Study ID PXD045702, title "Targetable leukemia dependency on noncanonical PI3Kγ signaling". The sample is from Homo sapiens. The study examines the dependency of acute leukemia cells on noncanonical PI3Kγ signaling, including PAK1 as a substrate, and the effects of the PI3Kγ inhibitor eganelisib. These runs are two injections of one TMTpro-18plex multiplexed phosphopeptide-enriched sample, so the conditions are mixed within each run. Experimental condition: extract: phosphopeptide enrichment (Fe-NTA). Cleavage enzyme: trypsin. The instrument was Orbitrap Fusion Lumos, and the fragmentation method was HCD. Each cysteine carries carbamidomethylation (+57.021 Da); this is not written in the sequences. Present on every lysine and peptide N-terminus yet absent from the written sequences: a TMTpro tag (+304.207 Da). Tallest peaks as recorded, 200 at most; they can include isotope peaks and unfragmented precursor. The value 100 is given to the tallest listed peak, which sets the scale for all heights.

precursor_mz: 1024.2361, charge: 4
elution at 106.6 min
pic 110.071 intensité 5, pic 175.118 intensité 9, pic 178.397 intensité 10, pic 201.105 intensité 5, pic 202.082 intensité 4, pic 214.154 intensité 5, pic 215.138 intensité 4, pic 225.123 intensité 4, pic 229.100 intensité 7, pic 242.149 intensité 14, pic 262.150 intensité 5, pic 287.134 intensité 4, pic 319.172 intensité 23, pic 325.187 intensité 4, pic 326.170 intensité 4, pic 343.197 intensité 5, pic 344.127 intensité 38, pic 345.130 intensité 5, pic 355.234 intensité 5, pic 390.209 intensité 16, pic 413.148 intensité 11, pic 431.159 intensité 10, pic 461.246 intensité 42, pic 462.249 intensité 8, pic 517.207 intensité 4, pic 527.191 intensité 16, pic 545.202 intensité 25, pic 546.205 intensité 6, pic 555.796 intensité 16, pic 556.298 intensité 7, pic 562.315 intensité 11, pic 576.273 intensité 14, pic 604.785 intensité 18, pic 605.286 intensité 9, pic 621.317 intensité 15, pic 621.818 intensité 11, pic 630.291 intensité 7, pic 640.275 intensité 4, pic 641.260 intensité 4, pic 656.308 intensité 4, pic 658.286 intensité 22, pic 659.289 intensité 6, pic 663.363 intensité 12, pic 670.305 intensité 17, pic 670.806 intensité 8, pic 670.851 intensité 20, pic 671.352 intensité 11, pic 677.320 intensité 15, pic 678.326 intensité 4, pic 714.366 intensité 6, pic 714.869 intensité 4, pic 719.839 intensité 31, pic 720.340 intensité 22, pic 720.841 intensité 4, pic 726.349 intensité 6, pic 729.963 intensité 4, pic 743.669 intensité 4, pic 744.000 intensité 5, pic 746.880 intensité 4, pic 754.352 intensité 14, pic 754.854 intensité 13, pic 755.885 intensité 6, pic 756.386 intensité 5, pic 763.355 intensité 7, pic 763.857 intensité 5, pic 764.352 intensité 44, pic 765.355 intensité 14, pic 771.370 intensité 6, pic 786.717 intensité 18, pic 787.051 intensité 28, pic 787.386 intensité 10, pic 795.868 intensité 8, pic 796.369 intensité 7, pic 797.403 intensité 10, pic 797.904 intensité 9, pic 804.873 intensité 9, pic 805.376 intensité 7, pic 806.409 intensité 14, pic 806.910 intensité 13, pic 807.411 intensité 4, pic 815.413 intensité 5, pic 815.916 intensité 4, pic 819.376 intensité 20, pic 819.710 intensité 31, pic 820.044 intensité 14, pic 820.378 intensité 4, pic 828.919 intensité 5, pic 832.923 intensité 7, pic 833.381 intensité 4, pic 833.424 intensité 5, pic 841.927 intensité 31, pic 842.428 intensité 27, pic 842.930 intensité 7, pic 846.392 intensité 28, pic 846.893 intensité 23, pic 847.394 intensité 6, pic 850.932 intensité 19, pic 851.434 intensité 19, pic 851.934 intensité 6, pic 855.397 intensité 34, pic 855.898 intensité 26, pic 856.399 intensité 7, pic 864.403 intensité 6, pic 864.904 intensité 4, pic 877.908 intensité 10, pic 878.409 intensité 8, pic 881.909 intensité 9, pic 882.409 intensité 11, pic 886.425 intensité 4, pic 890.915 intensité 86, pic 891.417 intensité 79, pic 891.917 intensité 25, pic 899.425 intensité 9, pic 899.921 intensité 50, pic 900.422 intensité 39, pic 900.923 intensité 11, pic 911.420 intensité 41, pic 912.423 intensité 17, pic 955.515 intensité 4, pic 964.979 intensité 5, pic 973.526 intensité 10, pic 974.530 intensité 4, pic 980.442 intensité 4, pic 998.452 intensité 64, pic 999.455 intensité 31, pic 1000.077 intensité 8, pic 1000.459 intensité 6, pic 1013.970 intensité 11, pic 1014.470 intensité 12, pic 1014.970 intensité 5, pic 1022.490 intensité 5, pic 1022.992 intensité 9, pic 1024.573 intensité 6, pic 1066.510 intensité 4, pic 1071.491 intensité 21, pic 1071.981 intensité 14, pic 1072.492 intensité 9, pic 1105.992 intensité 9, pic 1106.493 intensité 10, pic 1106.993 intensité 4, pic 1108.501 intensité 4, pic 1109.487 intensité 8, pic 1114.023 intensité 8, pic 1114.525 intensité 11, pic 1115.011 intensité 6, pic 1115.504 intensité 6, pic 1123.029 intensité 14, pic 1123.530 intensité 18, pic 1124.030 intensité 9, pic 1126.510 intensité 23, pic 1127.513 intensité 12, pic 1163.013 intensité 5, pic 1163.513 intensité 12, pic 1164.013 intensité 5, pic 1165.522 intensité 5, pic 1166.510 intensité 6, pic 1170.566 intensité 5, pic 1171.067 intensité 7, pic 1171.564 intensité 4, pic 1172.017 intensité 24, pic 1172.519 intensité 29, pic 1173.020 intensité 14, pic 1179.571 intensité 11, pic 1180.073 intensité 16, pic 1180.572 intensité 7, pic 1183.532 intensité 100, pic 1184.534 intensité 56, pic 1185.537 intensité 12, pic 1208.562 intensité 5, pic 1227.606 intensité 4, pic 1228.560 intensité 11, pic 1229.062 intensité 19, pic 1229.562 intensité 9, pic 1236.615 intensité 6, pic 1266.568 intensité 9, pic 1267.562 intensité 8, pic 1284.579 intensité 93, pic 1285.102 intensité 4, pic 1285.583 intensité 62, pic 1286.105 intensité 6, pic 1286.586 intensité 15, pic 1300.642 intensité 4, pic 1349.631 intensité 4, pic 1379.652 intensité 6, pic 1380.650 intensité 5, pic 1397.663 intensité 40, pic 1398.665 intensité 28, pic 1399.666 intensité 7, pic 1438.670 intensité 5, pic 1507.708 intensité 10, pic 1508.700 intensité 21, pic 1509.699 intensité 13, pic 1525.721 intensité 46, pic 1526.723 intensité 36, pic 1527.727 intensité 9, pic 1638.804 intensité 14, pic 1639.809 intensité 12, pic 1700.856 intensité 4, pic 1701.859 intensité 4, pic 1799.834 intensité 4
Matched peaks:
175.118 y1
262.150 y2
319.172 y3
390.209 y4
461.246 y5
576.273 y6
677.320 y7
764.352 y8
911.420 y9
998.452 y10
1126.510 y11
1183.532 y12
1284.579 y13
1397.663 y14
1638.804 y16
1208.562 b8
604.785 b8^2+
670.305 b9^2+
1438.670 b10
719.839 b10^2+
763.355 b11^2+
864.403 b13^2+
899.921 b14^2+
1013.970 b16^2+
1172.017 b19^2+
1228.560 b20^2+
1285.102 b21^2+
980.442 y10-H2O
1108.501 y11-H2O
1109.487 y11-NH3
1165.522 y12-H2O
1166.510 y12-NH3
1266.568 y13-H2O
1379.652 y14-H2O
562.315 b3-H3PO4
663.363 b4-H3PO4
973.526 b7-H3PO4
555.796 b8-H3PO4^2+
621.317 b9-H3PO4^2+
670.851 b10-H3PO4^2+
714.366 b11-H3PO4^2+
754.352 b11-H2O^2+
804.873 b12-H2O^2+
815.413 b13-H3PO4^2+
855.397 b13-H2O^2+
1700.856 b14-H3PO4
850.932 b14-H3PO4^2+
890.915 b14-H2O^2+
964.979 b16-H3PO4^2+
1022.490 b17-H3PO4^2+
1105.992 b18-H2O^2+
1123.029 b19-H3PO4^2+
1163.013 b19-H2O^2+
1163.513 b19-NH3^2+
1179.571 b20-H3PO4^2+
1180.572 a8
201.105 PM-CO internal
202.082 SN internal
214.154 IQ-CO internal
215.138 LT internal
229.100 PM internal
242.149 IQ internal
287.134 TGQ internal
325.187 QLT-H2O internal
343.197 QLT internal
344.127 PMD internal
355.234 LIQ internal
431.159 PMDS internal
545.202 PMDSN internal
658.286 PMDSNL internal
110.071 immonium H
345.130 PMD internal M+1
462.249 y5 M+1
546.205 PMDSN internal M+1
556.298 b8-H3PO4^2+ M+1
605.286 b8^2+ M+1
621.818 b9-H3PO4^2+ M+1
659.289 PMDSNL internal M+1
670.806 b9^2+ M+1
671.352 b10-H3PO4^2+ M+1
678.326 y7 M+1
714.869 b11-H3PO4^2+ M+1
720.340 b10^2+ M+1
720.841 b10^2+ M+2
754.854 b11-H2O^2+ M+1
763.857 b11^2+ M+1
765.355 y8 M+1
805.376 b12-H2O^2+ M+1
815.916 b13-H3PO4^2+ M+1
851.434 b14-H3PO4^2+ M+1
851.934 b14-H3PO4^2+ M+2
855.898 b13-H2O^2+ M+1
856.399 b13-H2O^2+ M+2
864.904 b13^2+ M+1
891.417 b14-H2O^2+ M+1
891.917 b14-H2O^2+ M+2
900.422 b14^2+ M+1
900.923 b14^2+ M+2
912.423 y9 M+1
974.530 b7-H3PO4 M+1
999.455 y10 M+1
1000.459 y10 M+2
1014.470 b16^2+ M+1
1014.970 b16^2+ M+2
1022.992 b17-H3PO4^2+ M+1
1106.493 b18-H2O^2+ M+1
1106.993 b18-H2O^2+ M+2
1123.530 b19-H3PO4^2+ M+1
1124.030 b19-H3PO4^2+ M+2
1127.513 y11 M+1
1164.013 b19-NH3^2+ M+1
1172.519 b19^2+ M+1
1173.020 b19^2+ M+2
1180.073 b20-H3PO4^2+ M+1
1184.534 y12 M+1
1185.537 y12 M+2
1229.062 b20^2+ M+1
1229.562 b20^2+ M+2
1267.562 y13-H2O M+1
1285.583 y13 M+1
1286.586 y13 M+2
1380.650 y14-H2O M+1
1398.665 y14 M+1
1399.666 y14 M+2
1639.809 y16 M+1
1701.859 b14-H3PO4 M+1
Peptide: S[Phospho]TSTPNVHMVSTTAPMDSNLIQLTGQSFSTDAAGSR, 40%; else STS[Phospho]TPNVHMVSTTAPMDSNLIQLTGQSFSTDAAGSR, 25%; else STST[Phospho]PNVHMVSTTAPMDSNLIQLTGQSFSTDAAGSR, 20%; else ST[Phospho]STPNVHMVSTTAPMDSNLIQLTGQSFSTDAAGSR, 15%
Positional isomers that this scan does not fully resolve.
Source protein: Serine/threonine-protein kinase A-Raf (ARAF, P10398)
Protein positions: 212-247
Measured neutral mass: 4092.915 Da